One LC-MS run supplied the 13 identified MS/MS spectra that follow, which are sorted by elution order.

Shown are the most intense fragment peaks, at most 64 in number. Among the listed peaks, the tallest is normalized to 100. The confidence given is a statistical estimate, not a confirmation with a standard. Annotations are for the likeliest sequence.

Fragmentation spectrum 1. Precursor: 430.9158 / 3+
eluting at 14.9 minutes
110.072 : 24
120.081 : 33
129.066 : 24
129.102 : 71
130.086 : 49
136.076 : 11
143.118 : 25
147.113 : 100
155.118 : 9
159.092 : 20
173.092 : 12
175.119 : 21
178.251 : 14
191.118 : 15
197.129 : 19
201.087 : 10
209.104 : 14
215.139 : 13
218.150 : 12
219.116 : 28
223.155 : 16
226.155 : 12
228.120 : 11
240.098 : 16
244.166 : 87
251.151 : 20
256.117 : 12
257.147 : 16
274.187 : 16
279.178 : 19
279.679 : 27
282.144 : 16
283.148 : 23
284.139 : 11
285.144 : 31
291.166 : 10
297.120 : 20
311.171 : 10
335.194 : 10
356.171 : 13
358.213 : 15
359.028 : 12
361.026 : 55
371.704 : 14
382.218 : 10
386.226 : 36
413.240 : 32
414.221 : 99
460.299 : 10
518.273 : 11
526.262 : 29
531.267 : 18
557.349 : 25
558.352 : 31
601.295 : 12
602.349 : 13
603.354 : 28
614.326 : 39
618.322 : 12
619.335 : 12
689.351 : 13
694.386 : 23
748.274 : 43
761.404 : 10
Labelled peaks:
147.113,y1
218.150,y2
694.386,y6
358.213,y9^3
219.116,b2
356.171,b3
129.102,y1-18
130.086,y1-17
191.118,a2
110.072,H immonium
120.081,F immonium
Suggested sequence: FAHLKPEHIAK - 99%
Mods: none
Molecular formula: C61H95N17O14
Calculated monoisotopic mass: 1289.7244 Da
Backbone bonds with an ion: 5 of 10
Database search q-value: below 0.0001
Source protein: Oxalate oxidoreductase subunit beta (Moth_1591, Q2RI42)
Residues the ladder does not order: F1-A2, L4-K5, P6-I9

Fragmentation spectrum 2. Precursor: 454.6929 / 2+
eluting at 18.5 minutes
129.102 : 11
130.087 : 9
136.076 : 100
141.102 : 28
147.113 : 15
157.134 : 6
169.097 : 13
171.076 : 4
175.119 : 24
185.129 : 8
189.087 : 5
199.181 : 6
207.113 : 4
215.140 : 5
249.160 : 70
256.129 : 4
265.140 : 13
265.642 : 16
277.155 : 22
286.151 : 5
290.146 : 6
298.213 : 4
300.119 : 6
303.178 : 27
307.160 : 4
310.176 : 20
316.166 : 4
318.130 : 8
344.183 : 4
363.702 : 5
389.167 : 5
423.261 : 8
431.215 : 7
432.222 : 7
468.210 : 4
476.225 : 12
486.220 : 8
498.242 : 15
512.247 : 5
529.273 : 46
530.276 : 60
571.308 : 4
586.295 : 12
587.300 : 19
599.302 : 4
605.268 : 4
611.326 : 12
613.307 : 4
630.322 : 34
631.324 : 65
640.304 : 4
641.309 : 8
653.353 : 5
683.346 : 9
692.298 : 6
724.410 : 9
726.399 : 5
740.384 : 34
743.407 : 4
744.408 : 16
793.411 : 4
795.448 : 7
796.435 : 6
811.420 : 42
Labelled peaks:
175.119,y1
290.146,y2
476.225,y3
605.268,y4
692.298,y5
189.087,a2
Suggested sequence: ESSEWDR - 90%
Mods: none
Molecular formula: C37H53N11O16
Calculated monoisotopic mass: 907.3672 Da
Backbone bonds with an ion: 5 of 6
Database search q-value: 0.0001
Residues the ladder does not order: E1-S2
Probable co-eluting peptide: YLTPEQR (2+, m/z 453.74): b2 277.155, y2 303.178, y3 432.222, y4 529.273, y5 630.322, y6 743.407

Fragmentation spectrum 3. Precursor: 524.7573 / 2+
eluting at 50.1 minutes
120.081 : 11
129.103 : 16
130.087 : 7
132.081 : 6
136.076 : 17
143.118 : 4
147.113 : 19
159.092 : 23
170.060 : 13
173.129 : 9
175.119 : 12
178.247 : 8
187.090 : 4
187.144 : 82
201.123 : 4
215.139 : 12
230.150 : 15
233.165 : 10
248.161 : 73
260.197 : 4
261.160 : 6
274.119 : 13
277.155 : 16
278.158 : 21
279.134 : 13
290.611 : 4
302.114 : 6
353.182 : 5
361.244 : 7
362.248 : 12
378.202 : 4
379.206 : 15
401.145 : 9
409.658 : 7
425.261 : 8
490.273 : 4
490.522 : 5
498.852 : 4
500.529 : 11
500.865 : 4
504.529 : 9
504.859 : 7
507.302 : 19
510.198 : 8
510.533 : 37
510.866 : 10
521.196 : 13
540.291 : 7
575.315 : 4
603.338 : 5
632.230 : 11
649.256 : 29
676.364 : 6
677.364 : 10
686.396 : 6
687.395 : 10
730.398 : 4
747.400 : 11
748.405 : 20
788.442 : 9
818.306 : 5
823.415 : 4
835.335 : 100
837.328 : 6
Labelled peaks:
175.119,y1
575.315,y5
676.364,y6
747.400,y7
302.114,b2
274.119,a2
159.092,W immonium
Suggested sequence: DWATADTIR - 90%
Mods: none
Molecular formula: C45H69N13O16
Calculated monoisotopic mass: 1047.4985 Da
Backbone bonds with an ion: 4 of 8
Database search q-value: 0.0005
Residues the ladder does not order: D1-W2, A5-I8

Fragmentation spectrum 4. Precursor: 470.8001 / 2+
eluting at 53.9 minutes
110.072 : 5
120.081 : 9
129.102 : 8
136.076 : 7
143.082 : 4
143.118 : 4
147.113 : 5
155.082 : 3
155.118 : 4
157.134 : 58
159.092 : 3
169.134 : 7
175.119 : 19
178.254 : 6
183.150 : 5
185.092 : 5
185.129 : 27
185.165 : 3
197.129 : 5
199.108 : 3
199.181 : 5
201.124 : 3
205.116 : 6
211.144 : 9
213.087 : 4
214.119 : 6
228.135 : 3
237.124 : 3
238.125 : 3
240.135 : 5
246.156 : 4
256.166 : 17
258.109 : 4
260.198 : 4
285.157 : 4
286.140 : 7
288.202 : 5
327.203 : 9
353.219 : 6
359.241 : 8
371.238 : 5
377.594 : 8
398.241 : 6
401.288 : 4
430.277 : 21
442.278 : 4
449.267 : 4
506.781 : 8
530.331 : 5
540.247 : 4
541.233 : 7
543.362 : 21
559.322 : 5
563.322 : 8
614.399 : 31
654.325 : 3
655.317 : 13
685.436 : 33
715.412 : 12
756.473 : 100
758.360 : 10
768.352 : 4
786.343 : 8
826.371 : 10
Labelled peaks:
175.119,y1
246.156,y2
359.241,y3
430.277,y4
543.362,y5
614.399,y6
685.436,y7
756.473,y8
185.129,b2
256.166,b3
327.203,b4
398.241,b5
157.134,a2
143.082,internal AA
214.119,internal AAA
Suggested sequence: AIAAALALAR - 90%
Mods: none
Molecular formula: C42H77N13O11
Calculated monoisotopic mass: 939.5866 Da
Backbone bonds with an ion: 8 of 9
Residues the ladder does not order: A1-I2

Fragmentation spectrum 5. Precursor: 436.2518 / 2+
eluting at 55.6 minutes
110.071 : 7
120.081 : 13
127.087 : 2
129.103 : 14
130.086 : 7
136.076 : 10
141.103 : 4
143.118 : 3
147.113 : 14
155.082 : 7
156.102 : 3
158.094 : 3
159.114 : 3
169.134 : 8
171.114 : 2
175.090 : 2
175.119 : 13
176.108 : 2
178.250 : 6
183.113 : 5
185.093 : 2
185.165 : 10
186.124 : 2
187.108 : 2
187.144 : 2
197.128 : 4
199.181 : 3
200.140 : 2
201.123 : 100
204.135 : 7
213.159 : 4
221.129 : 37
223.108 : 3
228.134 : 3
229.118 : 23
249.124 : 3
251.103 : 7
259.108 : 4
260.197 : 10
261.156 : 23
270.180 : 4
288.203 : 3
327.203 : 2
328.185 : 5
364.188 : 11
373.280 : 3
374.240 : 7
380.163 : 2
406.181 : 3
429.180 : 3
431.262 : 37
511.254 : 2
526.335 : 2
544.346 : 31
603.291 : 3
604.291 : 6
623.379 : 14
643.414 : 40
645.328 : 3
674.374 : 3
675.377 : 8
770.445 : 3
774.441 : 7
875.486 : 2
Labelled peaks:
147.113,y1
260.197,y2
373.280,y3
623.379,y5
770.445,y6
249.124,b2
129.103,y1-18
130.086,y1-17
221.129,a2
120.081,F immonium
136.076,Y immonium
Suggested sequence: TFSYLIK - 99%
Mods: none
Molecular formula: C43H66N8O11
Calculated monoisotopic mass: 870.4851 Da
Backbone bonds with an ion: 5 of 6
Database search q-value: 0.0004
Source protein: DUF3368 domain-containing protein (Moth_0319, Q2RLN6)
Residues the ladder does not order: S3-Y4

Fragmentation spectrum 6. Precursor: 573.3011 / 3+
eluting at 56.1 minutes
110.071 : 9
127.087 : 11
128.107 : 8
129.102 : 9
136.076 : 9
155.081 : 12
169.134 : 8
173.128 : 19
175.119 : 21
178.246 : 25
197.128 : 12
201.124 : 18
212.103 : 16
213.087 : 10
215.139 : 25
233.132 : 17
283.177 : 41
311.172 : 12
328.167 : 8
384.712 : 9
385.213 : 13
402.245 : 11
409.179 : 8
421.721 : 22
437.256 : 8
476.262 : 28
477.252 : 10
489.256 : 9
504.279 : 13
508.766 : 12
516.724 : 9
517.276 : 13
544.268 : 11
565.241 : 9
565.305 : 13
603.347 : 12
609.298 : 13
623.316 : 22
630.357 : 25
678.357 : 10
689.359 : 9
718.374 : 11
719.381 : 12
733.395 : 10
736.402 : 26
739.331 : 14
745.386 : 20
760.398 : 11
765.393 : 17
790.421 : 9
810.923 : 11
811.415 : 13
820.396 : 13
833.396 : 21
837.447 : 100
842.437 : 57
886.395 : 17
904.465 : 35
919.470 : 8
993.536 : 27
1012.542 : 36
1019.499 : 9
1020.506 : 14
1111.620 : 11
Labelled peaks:
175.119,y1
504.279,y4
603.347,y5
718.374,y6
833.396,y7
1019.499,y9
489.256,b4
384.712,b7-18^2
110.071,H immonium
Suggested sequence: HLHTPLSVDDVESLR - 90%
Mods: none
Molecular formula: C74H120N22O25
Calculated monoisotopic mass: 1716.8795 Da
Backbone bonds with an ion: 7 of 14
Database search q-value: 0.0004
Residues the ladder does not order: H1-T4, P5-L6, S7-V8, E12-L14

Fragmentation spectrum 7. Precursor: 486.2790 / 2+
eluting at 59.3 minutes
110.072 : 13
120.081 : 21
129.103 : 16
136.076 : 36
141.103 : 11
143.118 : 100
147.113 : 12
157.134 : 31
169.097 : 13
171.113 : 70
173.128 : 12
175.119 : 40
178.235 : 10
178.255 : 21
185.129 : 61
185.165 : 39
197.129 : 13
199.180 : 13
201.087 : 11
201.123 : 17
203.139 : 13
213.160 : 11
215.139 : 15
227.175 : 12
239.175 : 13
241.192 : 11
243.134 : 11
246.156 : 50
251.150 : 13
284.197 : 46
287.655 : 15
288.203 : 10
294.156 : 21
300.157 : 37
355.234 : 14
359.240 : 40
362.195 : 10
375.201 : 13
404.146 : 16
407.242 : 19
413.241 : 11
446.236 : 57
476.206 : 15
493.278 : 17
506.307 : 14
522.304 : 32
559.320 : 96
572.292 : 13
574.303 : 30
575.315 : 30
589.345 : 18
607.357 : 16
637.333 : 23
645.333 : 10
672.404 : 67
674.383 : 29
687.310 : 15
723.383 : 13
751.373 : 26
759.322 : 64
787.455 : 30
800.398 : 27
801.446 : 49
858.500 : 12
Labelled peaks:
175.119,y1
246.156,y2
375.201,y3
446.236,y4
559.320,y5
672.404,y6
801.446,y7
171.113,b2
300.157,b3
413.241,b4
143.118,a2
Suggested sequence: GLEILAEAR - 99%
Mods: none
Molecular formula: C42H74N12O14
Calculated monoisotopic mass: 970.5447 Da
Backbone bonds with an ion: 7 of 8
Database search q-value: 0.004
Source protein: 3-deoxy-D-arabinoheptulosonate-7-phosphate synthase (Moth_1335, Q2RIU1)
Residues the ladder does not order: G1-L2
Probable co-eluting peptide: GVHIVTVNDYLAR (3+, m/z 486.27): b3 294.156, y3 359.240, b4 407.242, b5 506.307, y4 522.304, b6 607.357, y5 637.333, y6 751.373

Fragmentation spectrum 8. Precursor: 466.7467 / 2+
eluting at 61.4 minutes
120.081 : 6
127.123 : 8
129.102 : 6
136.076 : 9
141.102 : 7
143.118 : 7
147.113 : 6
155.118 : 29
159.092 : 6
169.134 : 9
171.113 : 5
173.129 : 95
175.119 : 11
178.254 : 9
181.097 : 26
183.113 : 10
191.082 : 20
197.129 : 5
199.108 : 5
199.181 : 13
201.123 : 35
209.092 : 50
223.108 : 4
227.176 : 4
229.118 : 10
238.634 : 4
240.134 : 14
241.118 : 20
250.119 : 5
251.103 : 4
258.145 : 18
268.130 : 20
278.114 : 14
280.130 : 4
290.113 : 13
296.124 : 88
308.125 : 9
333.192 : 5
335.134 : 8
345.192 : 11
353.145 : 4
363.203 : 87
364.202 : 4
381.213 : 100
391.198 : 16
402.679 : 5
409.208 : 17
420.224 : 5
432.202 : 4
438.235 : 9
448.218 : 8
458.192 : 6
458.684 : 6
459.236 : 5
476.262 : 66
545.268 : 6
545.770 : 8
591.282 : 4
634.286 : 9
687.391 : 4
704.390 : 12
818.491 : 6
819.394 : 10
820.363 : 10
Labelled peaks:
175.119,y1
476.262,y4
238.634,y4^2
819.394,y7
229.118,b2
459.236,y4-17
201.123,a2
120.081,F immonium
Suggested sequence: LDLDPGFR - 90%
Mods: none
Molecular formula: C42H65N11O13
Calculated monoisotopic mass: 931.4763 Da
Backbone bonds with an ion: 4 of 7
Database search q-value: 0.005
Residues the ladder does not order: L3-D4, P5-F7

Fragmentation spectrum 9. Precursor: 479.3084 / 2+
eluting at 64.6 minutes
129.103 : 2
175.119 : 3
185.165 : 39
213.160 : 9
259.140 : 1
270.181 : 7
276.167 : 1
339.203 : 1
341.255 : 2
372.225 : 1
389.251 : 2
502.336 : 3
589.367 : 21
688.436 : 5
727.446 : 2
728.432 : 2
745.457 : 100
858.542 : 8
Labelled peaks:
175.119,y1
276.167,y2
389.251,y3
502.336,y4
589.367,y5
688.436,y6
745.457,y7
858.542,y8
213.160,b2
270.181,b3
259.140,y2-17
372.225,y3-17
727.446,y7-18
728.432,y7-17
185.165,a2
Suggested sequence: VIGVSLLTR - 99%
Mods: none
Molecular formula: C43H80N12O12
Calculated monoisotopic mass: 956.6019 Da
Backbone bonds with an ion: 8 of 8
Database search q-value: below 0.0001
Residues the ladder does not order: none

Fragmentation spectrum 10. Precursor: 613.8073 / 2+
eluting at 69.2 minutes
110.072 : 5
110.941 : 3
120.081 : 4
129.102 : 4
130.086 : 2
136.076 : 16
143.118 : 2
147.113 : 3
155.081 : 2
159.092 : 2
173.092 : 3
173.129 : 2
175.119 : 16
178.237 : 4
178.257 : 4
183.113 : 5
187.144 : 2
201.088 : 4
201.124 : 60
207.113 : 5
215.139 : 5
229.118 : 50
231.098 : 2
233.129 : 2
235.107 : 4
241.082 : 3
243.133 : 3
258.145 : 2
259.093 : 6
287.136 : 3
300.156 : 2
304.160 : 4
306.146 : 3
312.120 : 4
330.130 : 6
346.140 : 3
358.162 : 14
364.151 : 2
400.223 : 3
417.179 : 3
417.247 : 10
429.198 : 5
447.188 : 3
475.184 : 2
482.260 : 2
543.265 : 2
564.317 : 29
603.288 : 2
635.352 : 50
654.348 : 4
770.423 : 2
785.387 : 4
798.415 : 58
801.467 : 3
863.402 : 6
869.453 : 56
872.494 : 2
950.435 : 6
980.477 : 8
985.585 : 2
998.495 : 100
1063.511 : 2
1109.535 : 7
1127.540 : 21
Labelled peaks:
175.119,y1
304.160,y2
417.247,y3
564.317,y4
635.352,y5
798.415,y6
869.453,y7
998.495,y8
1127.540,y9
229.118,b2
358.162,b3
429.198,b4
287.136,y2-17
400.223,y3-17
980.477,y8-18
1109.535,y9-18
201.124,a2
173.092,internal EA-28
201.088,internal EA
207.113,internal AY-28
215.139,internal LE-28
231.098,internal EE-28
235.107,internal AY
241.082,internal EE-18
243.133,internal LE
259.093,internal EE
306.146,internal AYA
312.120,internal EEA-18
330.130,internal EEA
346.140,internal EAY-18
364.151,internal EAY
120.081,F immonium
136.076,Y immonium
Suggested sequence: VEEAYAFLER - 99%
Mods: none
Molecular formula: C56H83N13O18
Calculated monoisotopic mass: 1225.5979 Da
Backbone bonds with an ion: 9 of 9
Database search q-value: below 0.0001
Residues the ladder does not order: none
Probable co-eluting peptide: VENGELILHDMHISPYEQGNR (4+, m/z 613.55): y5 603.288, y7 863.402, y8 950.435, y9 1063.511

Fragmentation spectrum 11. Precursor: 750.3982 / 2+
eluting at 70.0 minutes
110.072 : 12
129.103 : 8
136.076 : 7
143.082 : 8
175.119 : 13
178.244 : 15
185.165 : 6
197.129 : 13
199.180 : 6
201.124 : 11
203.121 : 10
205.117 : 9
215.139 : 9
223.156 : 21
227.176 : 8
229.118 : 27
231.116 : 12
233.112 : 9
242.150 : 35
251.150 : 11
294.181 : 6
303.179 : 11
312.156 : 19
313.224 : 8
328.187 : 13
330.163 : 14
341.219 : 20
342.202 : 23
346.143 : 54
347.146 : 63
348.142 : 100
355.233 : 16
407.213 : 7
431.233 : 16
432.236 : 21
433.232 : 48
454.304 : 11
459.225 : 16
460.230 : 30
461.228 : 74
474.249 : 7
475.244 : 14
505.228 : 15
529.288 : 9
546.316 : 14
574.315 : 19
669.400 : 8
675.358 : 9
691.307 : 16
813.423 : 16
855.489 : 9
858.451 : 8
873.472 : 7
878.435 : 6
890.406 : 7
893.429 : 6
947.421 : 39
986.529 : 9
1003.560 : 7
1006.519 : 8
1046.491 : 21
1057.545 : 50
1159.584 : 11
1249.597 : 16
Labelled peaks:
505.228,y5
691.307,y6
890.406,y8
947.421,y9
1046.491,y10
1159.584,y11
143.082,b2
242.150,b3
341.219,b4
454.304,b5
129.103,y1-18
313.224,a4
Suggested sequence: AAVVLVGAQWGDEGK - 99%
Mods: none
Molecular formula: C67H106N18O21
Calculated monoisotopic mass: 1498.7780 Da
Backbone bonds with an ion: 8 of 14
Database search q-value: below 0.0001
Residues the ladder does not order: A8-Q9, G11-K15

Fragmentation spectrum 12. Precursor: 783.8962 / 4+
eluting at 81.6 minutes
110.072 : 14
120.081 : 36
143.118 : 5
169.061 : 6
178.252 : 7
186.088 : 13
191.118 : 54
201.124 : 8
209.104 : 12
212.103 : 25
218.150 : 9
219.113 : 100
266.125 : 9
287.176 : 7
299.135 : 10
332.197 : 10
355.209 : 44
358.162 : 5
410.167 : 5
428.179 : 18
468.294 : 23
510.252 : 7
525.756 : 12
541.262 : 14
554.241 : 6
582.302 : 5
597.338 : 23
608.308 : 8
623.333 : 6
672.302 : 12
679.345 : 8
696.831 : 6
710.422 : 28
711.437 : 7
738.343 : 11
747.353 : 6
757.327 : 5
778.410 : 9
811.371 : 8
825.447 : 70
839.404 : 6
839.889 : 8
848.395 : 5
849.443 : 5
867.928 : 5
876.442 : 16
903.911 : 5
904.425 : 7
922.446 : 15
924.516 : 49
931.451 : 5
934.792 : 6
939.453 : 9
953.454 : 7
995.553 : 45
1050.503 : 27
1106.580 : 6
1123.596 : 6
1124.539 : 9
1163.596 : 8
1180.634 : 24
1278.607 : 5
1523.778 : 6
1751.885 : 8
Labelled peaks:
218.150,y2
355.209,y3
468.294,y4
597.338,y5
710.422,y6
825.447,y7
924.516,y8
995.553,y9
1180.634,y11
1523.778,y15
1751.885,y17
876.442,y17^2
219.113,b2
332.197,b3
201.124,y2-17
1106.580,y10-17
582.302,y11-17^2
867.928,y17-17^2
904.425,b17-17^2
191.118,a2
186.088,internal QG
209.104,internal HA
212.103,internal PN
266.125,internal HQ
299.135,internal PNS
358.162,internal DIE
428.179,internal PNSE
510.252,internal MIHQ
541.262,internal PNSEI
672.302,internal PNSEIM
110.072,H immonium
120.081,F immonium
Suggested sequence: FALPNSEIMIHQPMGGTQGQAVDIEIHAK - 99%
Mods: none
Molecular formula: C137H218N38O42S2
Calculated monoisotopic mass: 3131.5532 Da
Backbone bonds with an ion: 13 of 28
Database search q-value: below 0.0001
Residues the ladder does not order: F1-A2, P4-Q12, P13-M14, G15-Q18, G19-Q20, A28-K29

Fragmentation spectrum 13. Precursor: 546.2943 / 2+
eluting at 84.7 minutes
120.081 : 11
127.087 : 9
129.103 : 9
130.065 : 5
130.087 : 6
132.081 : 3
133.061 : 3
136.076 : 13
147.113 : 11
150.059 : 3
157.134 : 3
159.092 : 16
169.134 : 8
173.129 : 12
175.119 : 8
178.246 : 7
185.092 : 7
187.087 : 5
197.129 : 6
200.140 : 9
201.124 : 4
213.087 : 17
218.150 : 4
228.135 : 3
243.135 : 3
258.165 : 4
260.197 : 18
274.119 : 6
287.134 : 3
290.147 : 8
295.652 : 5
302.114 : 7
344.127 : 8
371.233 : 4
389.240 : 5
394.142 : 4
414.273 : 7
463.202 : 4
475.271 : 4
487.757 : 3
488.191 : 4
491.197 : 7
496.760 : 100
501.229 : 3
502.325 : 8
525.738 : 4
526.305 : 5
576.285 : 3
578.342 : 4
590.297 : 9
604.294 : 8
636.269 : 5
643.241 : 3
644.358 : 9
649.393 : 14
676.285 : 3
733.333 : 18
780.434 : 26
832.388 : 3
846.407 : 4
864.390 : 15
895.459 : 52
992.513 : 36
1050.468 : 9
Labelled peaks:
147.113,y1
260.197,y2
389.240,y3
502.325,y4
649.393,y5
780.434,y6
895.459,y7
992.513,y8
496.760,y8^2
197.129,b2
832.388,b7
129.103,y1-18
130.087,y1-17
371.233,y3-18
487.757,y8-18^2
169.134,a2
185.092,internal PD-28
213.087,internal PD
243.135,internal LE
344.127,internal PDM
394.142,internal DMF
491.197,internal PDMF
120.081,F immonium
Suggested sequence: VPDMFLELK - 99%
Mods: none
Molecular formula: C51H82N10O14S
Calculated monoisotopic mass: 1090.5733 Da
Backbone bonds with an ion: 8 of 8
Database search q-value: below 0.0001
Residues the ladder does not order: none

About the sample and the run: The sample derives from Moorella thermoacetica ATCC 39073. Proteins extracted with 1% SDS and 8 M urea, sonicated, trypsin digested, C18 spin column cleanup; EASY-nano-LC 1200 coupled to Orbitrap Fusion Lumos, DDA, label-free. Experimental condition: strain: ATCC 39073. Digest: trypsin. The measurements used Orbitrap Fusion Lumos as the mass spectrometer and HCD for fragmentation.